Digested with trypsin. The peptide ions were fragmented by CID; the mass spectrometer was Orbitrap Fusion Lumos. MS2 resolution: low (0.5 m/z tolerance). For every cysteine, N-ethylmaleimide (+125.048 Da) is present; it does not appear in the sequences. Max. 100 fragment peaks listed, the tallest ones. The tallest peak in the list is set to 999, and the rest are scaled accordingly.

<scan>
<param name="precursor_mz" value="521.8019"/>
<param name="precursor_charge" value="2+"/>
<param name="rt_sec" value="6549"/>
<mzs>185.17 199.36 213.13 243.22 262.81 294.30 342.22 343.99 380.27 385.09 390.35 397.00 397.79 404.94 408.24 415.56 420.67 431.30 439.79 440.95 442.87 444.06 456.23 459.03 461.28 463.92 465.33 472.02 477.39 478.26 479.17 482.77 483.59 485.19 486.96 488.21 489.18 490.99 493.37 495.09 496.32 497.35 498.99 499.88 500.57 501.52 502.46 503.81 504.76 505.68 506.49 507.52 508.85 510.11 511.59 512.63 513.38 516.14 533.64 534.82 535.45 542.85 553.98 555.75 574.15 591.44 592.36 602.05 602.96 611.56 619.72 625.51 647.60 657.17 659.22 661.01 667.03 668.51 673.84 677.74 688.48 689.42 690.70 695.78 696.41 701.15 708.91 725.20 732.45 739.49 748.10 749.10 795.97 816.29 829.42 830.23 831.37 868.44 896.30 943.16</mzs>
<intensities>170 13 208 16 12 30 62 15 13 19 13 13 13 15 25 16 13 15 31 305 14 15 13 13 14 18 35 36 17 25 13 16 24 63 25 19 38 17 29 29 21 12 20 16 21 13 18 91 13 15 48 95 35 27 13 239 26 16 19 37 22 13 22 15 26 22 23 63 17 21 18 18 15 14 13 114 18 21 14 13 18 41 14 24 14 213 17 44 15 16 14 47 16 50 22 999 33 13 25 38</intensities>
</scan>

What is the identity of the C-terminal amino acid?
Lysine (K).

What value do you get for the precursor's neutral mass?
A neutral mass of 1041.589 Da follows from (m/z − 1.00728) × 2.

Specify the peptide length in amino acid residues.
It has 8 residues.

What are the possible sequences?
1. VIEFLFFK	secure, 99%

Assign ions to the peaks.
a2 (185.17), b2 (213.13), y3 (440.95), b4 (489.18), precursor-H2O++ (512.63), y4 (553.98), a5 (574.15), b5 (602.05), b5 13C (602.96), y5 (701.15), b6 (749.10), y6 (830.23), y6 13C (831.37), b7 (896.30), y7 (943.16)

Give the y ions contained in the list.
y3, y4, y5, y6 and y7.

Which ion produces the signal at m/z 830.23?
That's y6 at m/z 830.23, in other words the last 6 residues (EFLFFK), charge 1+.

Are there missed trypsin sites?
Zero missed sites.

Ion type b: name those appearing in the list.
b2, b4, b5, b6 and b7.